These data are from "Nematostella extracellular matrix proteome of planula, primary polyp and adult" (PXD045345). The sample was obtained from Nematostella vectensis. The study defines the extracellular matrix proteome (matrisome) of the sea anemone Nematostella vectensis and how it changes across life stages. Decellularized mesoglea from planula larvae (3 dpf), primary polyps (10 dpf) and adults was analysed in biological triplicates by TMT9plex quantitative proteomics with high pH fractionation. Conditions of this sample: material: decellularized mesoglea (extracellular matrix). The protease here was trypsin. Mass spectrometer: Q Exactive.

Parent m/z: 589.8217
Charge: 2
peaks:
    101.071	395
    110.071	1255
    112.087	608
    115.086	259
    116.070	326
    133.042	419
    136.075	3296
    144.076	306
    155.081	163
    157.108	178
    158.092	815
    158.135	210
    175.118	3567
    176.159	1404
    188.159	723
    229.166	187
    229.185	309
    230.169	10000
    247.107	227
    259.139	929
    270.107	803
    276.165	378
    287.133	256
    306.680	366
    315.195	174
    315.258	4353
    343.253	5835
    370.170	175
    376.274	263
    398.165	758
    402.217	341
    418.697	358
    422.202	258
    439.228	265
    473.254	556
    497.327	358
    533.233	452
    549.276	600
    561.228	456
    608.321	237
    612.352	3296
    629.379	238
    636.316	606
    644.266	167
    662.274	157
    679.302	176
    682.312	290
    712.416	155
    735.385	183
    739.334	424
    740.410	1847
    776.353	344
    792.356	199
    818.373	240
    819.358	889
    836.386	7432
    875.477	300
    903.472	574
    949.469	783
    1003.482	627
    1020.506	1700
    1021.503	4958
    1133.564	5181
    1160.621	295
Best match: [+229.1629]-LPGDQYTR [99%]
PTMs: a TMT 6/10/11-plex tag on the N-terminus
Formula: C49[13C]4H84N13[15N]O16
Mass error: -0.5 ppm
Intensity explained: 68%
Bonds covered: 7 of 7
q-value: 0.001
Source protein: Dicer 1 (U3MHS9)
Protein positions: 576-583
Neutral mass: 1177.629 Da
Order not shown by the fragments: none
What each peak is:
imm. Q: 101.071
imm. R-NH3: 112.087
imm. Y: 136.075
int. PG: 155.081
y1-H2O: 157.108
y1-NH3: 158.092
y1: 175.118
tag ion: 230.169
y2-NH3: 259.139
int. PGD: 270.107
y2: 276.165
a1: 315.258
b1: 343.253
y6²⁺: 370.170
int. PGDQ: 398.165
y7²⁺: 418.697
y3-NH3: 422.202
y3: 439.228
b3: 497.327
y4-H2O: 549.276
int. PGDQY: 561.228
b4: 612.352
int. PGDQYT: 662.274
y5: 682.312
a5: 712.416
y6: 739.334
b5: 740.410
y7-H2O: 818.373
y7-NH3: 819.358
y7: 836.386
a6: 875.477
b6: 903.472